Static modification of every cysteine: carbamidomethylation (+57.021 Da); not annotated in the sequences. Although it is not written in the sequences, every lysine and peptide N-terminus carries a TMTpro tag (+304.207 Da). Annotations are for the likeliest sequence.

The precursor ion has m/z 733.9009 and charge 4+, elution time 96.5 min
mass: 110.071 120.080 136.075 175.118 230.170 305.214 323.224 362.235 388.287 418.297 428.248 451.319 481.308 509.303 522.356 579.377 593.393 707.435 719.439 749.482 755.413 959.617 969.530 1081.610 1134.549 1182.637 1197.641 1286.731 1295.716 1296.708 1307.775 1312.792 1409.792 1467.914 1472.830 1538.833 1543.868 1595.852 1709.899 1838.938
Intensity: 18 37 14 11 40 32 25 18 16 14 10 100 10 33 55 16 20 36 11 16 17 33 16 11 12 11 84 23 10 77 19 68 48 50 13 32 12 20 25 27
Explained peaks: 451.319 -> y1+ | 305.214 -> cleaved tag | 579.377 -> y2+ | 136.075 -> imm. Y | 418.297 -> b1+ | 1543.868 -> y10-NH3+
Peptide call: LYSGSADCTIIVWDIQNLQK
Estimated confidence: 0.15
Alternatives: LGEHNIDVLEGNEQFINAAKI (confidence 0.15)
Neutral mass: 2931.574 Da

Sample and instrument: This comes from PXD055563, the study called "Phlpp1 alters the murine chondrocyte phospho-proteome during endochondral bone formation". The sample was taken from Mus musculus. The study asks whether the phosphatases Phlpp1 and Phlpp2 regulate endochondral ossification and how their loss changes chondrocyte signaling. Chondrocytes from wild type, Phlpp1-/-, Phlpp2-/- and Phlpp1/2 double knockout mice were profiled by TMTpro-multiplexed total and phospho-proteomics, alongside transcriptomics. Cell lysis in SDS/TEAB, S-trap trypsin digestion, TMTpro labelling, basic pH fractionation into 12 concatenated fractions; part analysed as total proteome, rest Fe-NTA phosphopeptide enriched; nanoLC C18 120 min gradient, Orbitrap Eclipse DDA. Recorded for this sample: material: chondrocytes; extract: total protein (unenriched); fraction: 12. The digestion used trypsin.